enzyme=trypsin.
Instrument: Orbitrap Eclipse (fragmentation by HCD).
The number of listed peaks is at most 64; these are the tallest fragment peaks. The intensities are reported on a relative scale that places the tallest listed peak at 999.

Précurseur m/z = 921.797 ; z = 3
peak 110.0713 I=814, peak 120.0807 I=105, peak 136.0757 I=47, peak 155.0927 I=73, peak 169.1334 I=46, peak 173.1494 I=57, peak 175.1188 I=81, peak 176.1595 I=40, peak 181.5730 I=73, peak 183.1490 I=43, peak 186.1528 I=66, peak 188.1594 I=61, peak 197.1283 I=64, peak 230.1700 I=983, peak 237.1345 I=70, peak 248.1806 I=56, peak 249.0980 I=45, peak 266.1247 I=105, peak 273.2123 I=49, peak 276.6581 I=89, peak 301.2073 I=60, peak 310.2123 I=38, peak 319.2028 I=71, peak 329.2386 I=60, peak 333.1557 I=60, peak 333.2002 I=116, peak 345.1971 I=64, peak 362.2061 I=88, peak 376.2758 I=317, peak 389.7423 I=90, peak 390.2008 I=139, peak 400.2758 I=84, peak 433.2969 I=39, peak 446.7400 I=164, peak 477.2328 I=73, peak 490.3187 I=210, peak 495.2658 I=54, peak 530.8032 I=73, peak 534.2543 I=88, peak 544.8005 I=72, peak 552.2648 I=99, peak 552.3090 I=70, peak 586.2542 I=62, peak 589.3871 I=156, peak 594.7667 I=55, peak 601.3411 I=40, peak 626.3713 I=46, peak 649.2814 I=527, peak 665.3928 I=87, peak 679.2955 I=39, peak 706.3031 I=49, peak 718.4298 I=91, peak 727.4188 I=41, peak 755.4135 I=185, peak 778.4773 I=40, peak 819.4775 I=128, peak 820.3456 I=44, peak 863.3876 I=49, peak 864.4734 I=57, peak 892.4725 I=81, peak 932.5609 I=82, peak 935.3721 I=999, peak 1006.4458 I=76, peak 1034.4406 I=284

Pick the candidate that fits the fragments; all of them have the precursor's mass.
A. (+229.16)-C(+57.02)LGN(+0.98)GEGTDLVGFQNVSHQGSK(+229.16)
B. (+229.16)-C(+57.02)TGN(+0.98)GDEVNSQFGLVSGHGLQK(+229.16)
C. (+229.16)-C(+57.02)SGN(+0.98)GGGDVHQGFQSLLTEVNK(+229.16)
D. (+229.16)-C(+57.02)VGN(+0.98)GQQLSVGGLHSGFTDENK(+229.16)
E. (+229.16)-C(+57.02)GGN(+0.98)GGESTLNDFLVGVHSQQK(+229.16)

Chosen: C ((+229.16)-C(+57.02)SGN(+0.98)GGGDVHQGFQSLLTEVNK(+229.16)). Matched b and y ions by option: 2 for A, 2 for B, 15 for C, 3 for D and 2 for E.

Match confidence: very strong, 99%
Fragment ions: imm H (110.0713), imm F (120.0807), cleaved tag (230.1700), int. VH (237.1345), int. HQ (266.1247), int. QGF (333.1557), a1 (362.2061), y1 (376.2758), b1 (390.2008), b2 (477.2328), y2 (490.3187), b3 (534.2543), b10^2+ (586.2542), y3 (589.3871), b4 (649.2814), b5 (706.3031), y4 (718.4298), y5 (819.4775), b7 (820.3456), y6 (932.5609), b8 (935.3721), a9 (1006.4458), b9 (1034.4406)